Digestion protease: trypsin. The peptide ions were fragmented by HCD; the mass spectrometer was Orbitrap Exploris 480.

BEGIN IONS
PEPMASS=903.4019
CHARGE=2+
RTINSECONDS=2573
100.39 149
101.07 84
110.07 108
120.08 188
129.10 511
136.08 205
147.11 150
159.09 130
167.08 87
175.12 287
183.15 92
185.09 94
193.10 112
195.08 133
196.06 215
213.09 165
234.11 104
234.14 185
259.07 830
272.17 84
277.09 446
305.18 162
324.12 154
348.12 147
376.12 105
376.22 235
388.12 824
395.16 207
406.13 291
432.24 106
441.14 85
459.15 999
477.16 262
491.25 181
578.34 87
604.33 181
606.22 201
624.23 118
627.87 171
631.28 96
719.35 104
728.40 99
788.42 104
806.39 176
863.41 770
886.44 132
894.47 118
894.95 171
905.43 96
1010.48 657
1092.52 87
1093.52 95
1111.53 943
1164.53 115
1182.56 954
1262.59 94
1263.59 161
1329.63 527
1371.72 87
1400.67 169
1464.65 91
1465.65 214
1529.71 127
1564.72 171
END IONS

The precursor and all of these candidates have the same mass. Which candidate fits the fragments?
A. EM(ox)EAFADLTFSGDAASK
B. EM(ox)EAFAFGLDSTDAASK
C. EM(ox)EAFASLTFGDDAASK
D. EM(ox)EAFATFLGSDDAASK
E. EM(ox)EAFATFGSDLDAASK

E = EM(ox)EAFATFGSDLDAASK. Matched b and y fragment ions: 14 for A, 14 for B, 14 for C, 16 for D and 19 for E.

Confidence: confident
Peaks accounted for: imm F (120.08); y1-H2O (129.10); y1 (147.11); b2-CH4SO (213.09); y2 (234.14); b2-H2O (259.07); b2 (277.09); y3 (305.18); int. M(ox)EA (348.12); y4 (376.22); b3-H2O (388.12); b3 (406.13); b4-H2O (459.15); b4 (477.16); y5 (491.25); y6 (604.33); b5-H2O (606.22); b5 (624.23); b6-CH4SO (631.28); y7 (719.35); y8 (806.39); y9 (863.41); y10 (1010.48); y11-H2O (1093.52); y11 (1111.53); y12 (1182.56); y13 (1329.63); y14 (1400.67); y15 (1529.71)